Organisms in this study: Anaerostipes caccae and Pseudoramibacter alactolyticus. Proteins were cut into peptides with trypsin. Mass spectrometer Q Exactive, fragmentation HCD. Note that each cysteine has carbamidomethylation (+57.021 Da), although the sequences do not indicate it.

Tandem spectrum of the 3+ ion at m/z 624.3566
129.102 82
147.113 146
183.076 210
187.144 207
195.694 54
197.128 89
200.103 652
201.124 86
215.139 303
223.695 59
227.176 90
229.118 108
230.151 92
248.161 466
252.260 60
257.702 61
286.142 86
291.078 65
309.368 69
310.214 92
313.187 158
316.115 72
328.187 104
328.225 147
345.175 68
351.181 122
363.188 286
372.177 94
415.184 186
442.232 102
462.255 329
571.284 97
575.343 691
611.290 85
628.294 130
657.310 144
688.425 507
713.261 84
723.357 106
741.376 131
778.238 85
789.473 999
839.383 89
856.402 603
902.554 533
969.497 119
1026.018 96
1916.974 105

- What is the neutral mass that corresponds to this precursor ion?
  It is 1870.048 Da, since (m/z − 1.00728) × 3 gives that value.

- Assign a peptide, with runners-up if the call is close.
  1) AQLEEGLDILTLLVDTK	probable

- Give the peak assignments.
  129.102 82 y1-H2O
147.113 146 y1
183.076 210 b2-NH3
187.144 207 LT-CO internal
195.694 54 n/a
197.128 89 LT-H2O internal
200.103 652 b2
201.124 86 LD-CO internal
215.139 303 LT internal
223.695 59 n/a
227.176 90 IL internal
229.118 108 LD internal
230.151 92 y2-H2O
248.161 466 y2
252.260 60 n/a
257.702 61 n/a
286.142 86 GLD internal
291.078 65 n/a
309.368 69 n/a
310.214 92 ILT-H2O internal
313.187 158 b3
316.115 72 EEG internal
328.187 104 LVD internal
328.225 147 ILT internal
345.175 68 y3-H2O
351.181 122 n/a
363.188 286 y3
372.177 94 LEE internal
415.184 186 EGLD internal
442.232 102 b4
462.255 329 y4
571.284 97 n/a
575.343 691 y5
611.290 85 n/a
628.294 130 b6
657.310 144 n/a
688.425 507 y6
713.261 84 n/a
723.357 106 b7-H2O
741.376 131 b7
778.238 85 n/a
789.473 999 y7
839.383 89 b8-NH3
856.402 603 b8
902.554 533 y8
969.497 119 b9
1026.018 96 n/a
1916.974 105 n/a